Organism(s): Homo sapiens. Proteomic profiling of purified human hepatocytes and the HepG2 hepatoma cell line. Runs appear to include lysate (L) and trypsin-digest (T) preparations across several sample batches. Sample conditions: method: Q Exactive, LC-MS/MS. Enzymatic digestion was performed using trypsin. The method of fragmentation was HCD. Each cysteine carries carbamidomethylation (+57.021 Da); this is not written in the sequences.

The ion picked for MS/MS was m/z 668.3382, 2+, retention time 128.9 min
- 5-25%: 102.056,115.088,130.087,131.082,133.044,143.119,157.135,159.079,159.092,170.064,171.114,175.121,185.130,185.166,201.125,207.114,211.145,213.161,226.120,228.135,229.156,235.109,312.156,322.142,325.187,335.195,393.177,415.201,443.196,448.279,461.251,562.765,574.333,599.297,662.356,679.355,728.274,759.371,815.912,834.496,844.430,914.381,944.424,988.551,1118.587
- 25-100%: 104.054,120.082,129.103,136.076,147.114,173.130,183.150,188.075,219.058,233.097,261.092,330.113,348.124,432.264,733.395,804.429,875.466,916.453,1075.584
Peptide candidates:
1) MESIAAATQ(+0.98)WVK	high
PTMs: deamidation on Q9; Precursor mass error: +5.8 ppm; Protein: 17-beta-hydroxysteroid dehydrogenase type 6 (HSD17B6, O14756); Location: 87-98; Protein's organism: Homo sapiens; Order not fixed by the main ion series: M1-E2, T8-Q9, W10-V11
Labelled peaks: Imm-E at 102.06, Imm-M at 104.05, y1-H2O at 129.10, y1-NH3 at 130.09, y1 at 147.11, internal IA-CO at 157.14, Imm-W at 159.09, internal SI-CO at 173.13, internal IA at 185.13, internal SI at 201.13, y2-NH3 at 229.16, a2 at 233.10, b2 at 261.09, b3-H2O at 330.11, b3 at 348.12, internal Q(+0.98)WV at 415.20, y3 at 432.26, b4-H2O at 443.20, y5 at 662.36, y6 at 733.40, y7 at 804.43, y8 at 875.47, y9 at 988.55, y10 at 1075.58